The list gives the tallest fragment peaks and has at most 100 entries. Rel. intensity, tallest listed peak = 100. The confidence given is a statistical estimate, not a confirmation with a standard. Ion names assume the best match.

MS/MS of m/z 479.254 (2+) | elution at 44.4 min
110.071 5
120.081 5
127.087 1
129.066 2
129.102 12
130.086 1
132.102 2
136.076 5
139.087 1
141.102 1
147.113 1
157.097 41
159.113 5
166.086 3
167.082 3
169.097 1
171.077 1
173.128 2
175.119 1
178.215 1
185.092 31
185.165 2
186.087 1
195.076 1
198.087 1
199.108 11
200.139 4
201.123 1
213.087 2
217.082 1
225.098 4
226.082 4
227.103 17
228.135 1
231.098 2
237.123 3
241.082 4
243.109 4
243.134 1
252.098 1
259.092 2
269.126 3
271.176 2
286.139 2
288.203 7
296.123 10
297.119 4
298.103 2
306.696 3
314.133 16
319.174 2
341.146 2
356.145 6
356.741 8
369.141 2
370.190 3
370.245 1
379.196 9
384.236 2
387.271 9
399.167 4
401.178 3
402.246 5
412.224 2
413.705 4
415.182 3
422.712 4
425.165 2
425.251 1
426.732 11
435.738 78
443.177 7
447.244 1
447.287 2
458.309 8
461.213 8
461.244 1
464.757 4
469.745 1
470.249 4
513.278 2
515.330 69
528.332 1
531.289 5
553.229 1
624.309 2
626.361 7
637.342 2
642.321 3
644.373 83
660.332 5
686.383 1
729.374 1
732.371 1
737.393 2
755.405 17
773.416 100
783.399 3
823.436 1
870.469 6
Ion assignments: 132.102 = y1, 288.203 = y2, 387.271 = y3, 458.309 = y4, 515.330 = y5, 644.373 = y6, 773.416 = y7, 870.469 = y8, 435.738 = y8++, 185.092 = b2, 314.133 = b3, 443.177 = b4, 413.705 = b8++, 271.176 = y2-NH3, 370.245 = y3-NH3, 626.361 = y6-H2O, 755.405 = y7-H2O, 426.732 = y8-H2O++, 167.082 = b2-H2O, 296.123 = b3-H2O, 425.165 = b4-H2O, 553.229 = b6-H2O, 157.097 = a2, 286.139 = a3, 415.182 = a4, 470.249 = prec-H2O++, 129.066 = GA internal, 199.108 = PE-CO internal, 227.103 = PE internal, 228.135 = GAV internal, 231.098 = EE-CO internal, 241.082 = EE-H2O internal, 259.092 = EE internal, 356.145 = PEE internal, 384.236 = GAVR internal
Proposed sequence: SPEEGAVRL 0.99
Modifications: none | Molecular formula: C40H68N12O15 | Calculated mass: 956.4927 Da | Explained intensity: 76% | Bonds covered: 8 of 8 | Observed mass: 956.493 Da | Residues the ladder does not order: none

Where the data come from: Sample from Homo sapiens. Sample details: extract: HLA-I bound peptides (immunoprecipitation). Digestion enzyme: none used. The spectra come from Orbitrap Fusion Lumos, and fragmentation was by HCD.